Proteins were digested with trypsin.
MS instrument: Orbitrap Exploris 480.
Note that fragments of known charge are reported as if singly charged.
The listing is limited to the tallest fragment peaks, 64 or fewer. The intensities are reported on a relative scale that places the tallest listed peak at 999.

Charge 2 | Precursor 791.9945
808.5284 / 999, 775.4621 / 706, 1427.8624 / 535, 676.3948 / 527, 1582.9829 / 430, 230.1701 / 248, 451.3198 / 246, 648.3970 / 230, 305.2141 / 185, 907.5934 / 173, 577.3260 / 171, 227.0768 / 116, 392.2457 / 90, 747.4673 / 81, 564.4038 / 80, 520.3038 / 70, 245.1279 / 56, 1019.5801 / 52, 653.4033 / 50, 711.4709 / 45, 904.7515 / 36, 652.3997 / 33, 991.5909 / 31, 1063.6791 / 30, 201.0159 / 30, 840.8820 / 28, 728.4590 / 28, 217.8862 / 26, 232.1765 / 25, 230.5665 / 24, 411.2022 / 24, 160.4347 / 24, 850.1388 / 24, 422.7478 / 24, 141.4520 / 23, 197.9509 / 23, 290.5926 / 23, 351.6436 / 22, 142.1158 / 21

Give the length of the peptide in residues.
Its length is 9 residues.

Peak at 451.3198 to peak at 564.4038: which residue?
Here the gap is 113.0840, a match for leucine or isoleucine (L/I) with its residue mass of 113.0841.

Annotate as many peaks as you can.
- y1, 451.3198
- y2, 564.4038
- y3, 711.4709
- y4, 808.5284
- y5, 907.5934
- y7, 1063.6791
- b1, 392.2457
- b2, 520.3038
- b3, 577.3260
- b4, 676.3948
- b5, 775.4621
- b7, 1019.5801
- a4, 648.3970
- a5, 747.4673
- a7, 991.5909
- precursor, 1582.9829
- PF internal, 245.1279
- tag ion, 305.2141

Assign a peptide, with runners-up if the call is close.
[TMTpro]-SQGVVPFLK[TMTpro], 99%

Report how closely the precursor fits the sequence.
Theory gives m/z 791.9943; the error is then +0.3 ppm.